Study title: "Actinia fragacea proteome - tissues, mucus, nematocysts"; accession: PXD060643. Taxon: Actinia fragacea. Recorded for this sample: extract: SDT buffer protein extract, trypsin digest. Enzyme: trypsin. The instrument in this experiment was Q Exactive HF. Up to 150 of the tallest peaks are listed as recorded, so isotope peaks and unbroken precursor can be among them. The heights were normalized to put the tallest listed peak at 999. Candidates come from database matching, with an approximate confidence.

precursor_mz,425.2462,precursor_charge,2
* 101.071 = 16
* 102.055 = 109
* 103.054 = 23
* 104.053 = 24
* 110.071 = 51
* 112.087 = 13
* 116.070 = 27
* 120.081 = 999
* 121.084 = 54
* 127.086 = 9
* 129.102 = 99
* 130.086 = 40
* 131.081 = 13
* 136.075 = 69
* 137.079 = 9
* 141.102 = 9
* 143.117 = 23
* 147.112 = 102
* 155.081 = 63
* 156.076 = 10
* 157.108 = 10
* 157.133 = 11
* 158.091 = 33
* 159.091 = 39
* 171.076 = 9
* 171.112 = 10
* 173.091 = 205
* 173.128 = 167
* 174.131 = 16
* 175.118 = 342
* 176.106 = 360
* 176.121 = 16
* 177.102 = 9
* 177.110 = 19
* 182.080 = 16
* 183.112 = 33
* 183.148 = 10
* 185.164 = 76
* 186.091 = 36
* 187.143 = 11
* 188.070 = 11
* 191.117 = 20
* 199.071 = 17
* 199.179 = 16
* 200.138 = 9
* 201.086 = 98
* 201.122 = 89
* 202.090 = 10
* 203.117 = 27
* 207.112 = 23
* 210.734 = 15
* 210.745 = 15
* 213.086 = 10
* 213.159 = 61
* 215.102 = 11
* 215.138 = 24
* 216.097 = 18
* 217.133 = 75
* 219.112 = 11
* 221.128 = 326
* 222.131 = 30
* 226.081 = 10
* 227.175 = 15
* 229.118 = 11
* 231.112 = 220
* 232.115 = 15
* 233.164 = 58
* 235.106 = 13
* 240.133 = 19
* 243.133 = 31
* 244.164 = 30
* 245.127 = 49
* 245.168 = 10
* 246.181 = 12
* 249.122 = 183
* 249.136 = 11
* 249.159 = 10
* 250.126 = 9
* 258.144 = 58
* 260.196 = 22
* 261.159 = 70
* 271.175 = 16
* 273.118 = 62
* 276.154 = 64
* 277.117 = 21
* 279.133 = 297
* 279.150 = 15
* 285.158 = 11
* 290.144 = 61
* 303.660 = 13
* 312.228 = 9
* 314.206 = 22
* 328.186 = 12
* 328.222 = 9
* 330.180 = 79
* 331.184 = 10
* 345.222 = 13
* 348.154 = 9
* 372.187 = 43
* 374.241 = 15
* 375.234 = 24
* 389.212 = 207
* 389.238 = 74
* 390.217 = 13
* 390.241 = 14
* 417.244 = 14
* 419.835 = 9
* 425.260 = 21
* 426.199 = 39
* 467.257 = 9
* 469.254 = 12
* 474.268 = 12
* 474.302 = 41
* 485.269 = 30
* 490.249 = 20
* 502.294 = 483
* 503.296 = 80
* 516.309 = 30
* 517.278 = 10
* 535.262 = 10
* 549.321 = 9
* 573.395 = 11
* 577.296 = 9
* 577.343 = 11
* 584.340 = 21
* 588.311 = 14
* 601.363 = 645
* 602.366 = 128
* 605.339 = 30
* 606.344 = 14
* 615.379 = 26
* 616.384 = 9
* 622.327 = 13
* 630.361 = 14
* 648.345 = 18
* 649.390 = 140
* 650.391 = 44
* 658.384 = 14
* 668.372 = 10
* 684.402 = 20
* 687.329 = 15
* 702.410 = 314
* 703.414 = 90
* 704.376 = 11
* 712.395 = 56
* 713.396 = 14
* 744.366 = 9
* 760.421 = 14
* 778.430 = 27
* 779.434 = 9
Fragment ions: 175.118 = y1, 290.144 = y2, 389.212 = y3, 502.294 = y4, 601.363 = y5, 702.410 = y6, 249.122 = b2, 157.108 = y1-H2O, 158.091 = y1-NH3, 273.118 = y2-NH3, 372.187 = y3-NH3, 485.269 = y4-NH3, 584.340 = y5-NH3, 684.402 = y6-H2O, 231.112 = b2-H2O, 330.180 = b3-H2O, 221.128 = a2, 173.128 = internal TV-CO, 183.112 = internal TV-H2O, 185.164 = internal VL-CO, 201.122 = internal TV, 213.159 = internal VL, 215.102 = internal VD, 312.228 = internal VLV, 314.206 = internal TVL, 328.186 = internal LVD, 112.087 = imm(R-NH3), 120.081 = imm(F), 121.084 = imm(F) 13C, 174.131 = internal TV-CO 13C, 176.121 = y1 13C, 222.131 = a2 13C, 232.115 = b2-H2O 13C, 250.126 = b2 13C, 331.184 = b3-H2O 13C, 390.217 = y3 13C, 503.296 = y4 13C, 602.366 = y5 13C, 703.414 = y6 13C
Sequences that fit: {"FTVLVDR": "99%"}
PTMs: none | Formula: C39H64N10O11 | Calculated mass: 848.4756 Da | Precursor mass error: +2.6 ppm | Share of listed intensity explained: 58% | Bond coverage: 6 of 6 | Measured neutral mass: 848.478 Da | Peptide ends: one end was not made by the enzyme | Order not shown by the fragments: none